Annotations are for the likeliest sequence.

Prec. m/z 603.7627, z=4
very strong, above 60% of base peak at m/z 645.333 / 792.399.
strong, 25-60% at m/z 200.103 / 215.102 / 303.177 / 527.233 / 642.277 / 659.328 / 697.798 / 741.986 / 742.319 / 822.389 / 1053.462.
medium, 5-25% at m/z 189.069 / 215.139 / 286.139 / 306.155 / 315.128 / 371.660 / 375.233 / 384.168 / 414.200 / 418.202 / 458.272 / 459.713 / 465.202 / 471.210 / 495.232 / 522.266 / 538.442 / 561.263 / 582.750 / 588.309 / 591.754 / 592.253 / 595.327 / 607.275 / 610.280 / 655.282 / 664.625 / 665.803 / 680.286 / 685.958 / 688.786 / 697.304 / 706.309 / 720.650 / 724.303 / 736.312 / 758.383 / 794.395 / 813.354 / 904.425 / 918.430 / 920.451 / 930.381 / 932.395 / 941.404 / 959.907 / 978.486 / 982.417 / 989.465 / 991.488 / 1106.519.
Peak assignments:
- y3 +LSR, 375.233
- y4 +M(ox), 522.266
- y5 +H, 659.328
- y6 +Y, 822.389
- y7 +C(cam), 982.417
- y8 +A, 1053.462
- y8^2, 527.233
- y9^2 +E, 591.754
- y10^2 +T, 642.277
- y11^2 +Q, 706.309
- y11^3, 471.210
- y16^2, 959.907
- y17^3 +H, 685.958
- y19^3 +PA, 741.986
- b2 +GM, 189.069
- b9, 930.381
- b13^2, 680.286
- y4-CH4SO, 458.272
- y5-CH4SO, 595.327
- y8-CH4SO, 989.465
- y8-CH4SO^2, 495.232
- y9-H2O^2, 582.750
- y10-CH4SO^2, 610.280
- y11-H2O^2, 697.304
- y11-NH3^2, 697.798
- internal PAH, 306.155
- internal PAHFSD, 655.282
- y9^2 13C, 592.253
- y19^3 13C, 742.319
ID: GMPAHFSDSAQTEAC(cam)YHM(ox)LSR (99%)
Monoisotopic mass: 2411.0093 Da | Matched intensity: 50%

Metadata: The sample derives from Homo sapiens. Recorded for this sample: material: exosomes (extracellular vesicles) from AML blasts; clinical group: acute myeloid leukemia; method: LC-MS/MS, Q Exactive. Proteins were subjected to digestion with trypsin. Precursors were fragmented using HCD.